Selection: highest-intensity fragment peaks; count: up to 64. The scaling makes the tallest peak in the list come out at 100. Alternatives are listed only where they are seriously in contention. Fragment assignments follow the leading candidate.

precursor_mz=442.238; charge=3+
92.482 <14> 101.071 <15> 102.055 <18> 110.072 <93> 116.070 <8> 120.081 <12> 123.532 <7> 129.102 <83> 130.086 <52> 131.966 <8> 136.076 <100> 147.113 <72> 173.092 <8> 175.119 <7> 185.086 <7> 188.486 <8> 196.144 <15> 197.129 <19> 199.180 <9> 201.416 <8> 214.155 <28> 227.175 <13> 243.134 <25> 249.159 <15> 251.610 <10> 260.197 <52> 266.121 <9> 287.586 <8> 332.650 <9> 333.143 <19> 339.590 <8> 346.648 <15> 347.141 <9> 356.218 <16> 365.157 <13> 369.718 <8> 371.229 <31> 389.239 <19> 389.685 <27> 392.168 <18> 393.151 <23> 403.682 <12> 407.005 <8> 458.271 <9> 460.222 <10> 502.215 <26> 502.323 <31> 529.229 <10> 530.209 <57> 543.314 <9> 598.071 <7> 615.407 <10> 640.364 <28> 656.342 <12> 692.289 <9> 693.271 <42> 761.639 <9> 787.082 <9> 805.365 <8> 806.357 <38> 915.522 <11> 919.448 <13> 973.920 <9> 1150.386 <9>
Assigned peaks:
y1 147.113
y2 260.197
y3 389.239
y4 502.323
y5 615.407
y7 915.522
y7++ 458.271
y1-H2O 129.102
y1-NH3 130.086
y3-H2O 371.229
b4-H2O 392.168
b4-NH3 393.151
b5-H2O 529.229
b5-NH3 530.209
b6-H2O 692.289
b6-NH3 693.271
b6-H2O++ 346.648
b6-NH3++ 347.141
b7-NH3 806.357
b7-NH3++ 403.682
b8-NH3 919.448
b8-NH3++ 460.222
a1 101.071
int(II-CO) 199.180
int(II) 227.175
int(IE) 243.134
int(IIE) 356.218
imm E 102.055
imm H 110.072
imm Y 136.076
Peptide candidates:
1. QGSHHYIIELK: 0.99
Chemical formula: C60H93N17O17
Backbone bonds with an ion: 6 of 10
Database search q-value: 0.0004
From protein: Uricase (uox, A0A8C4IAE6)
Residues: 29-39
Species: Dicentrarchus labrax
Neutral mass: 1323.692 Da
Residues whose order the peaks leave open: Q1-H4, H5-Y6

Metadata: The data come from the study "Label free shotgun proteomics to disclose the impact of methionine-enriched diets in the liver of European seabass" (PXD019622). Sampled organism(s): Dicentrarchus labrax. Recorded for this sample: material: liver; time: 85 days of feeding. Protein digestion was performed with trypsin. Measurements were performed with Q Exactive as the instrument.